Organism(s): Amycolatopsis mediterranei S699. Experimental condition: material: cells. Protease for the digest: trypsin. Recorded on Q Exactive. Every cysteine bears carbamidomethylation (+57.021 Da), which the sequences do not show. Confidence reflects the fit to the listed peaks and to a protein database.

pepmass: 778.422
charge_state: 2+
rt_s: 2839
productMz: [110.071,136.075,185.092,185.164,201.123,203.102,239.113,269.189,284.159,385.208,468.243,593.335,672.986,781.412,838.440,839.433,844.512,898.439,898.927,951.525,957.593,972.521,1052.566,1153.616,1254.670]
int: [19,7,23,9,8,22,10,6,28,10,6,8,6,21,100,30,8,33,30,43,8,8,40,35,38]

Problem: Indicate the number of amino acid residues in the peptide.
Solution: It contains 15 residues.

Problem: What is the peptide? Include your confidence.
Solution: TTVTTTLGSTFASLR (confident, 99%)

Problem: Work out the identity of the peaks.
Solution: [(838.440, "y8"), (951.525, "y9"), (1052.566, "y10"), (1254.670, "y12"), (1153.616, "y11"), (284.159, "b3-18"), (185.092, "b2-18"), (203.102, "b2"), (781.412, "y7"), (385.208, "b4-18"), (593.335, "y5"), (201.123, "int TV")]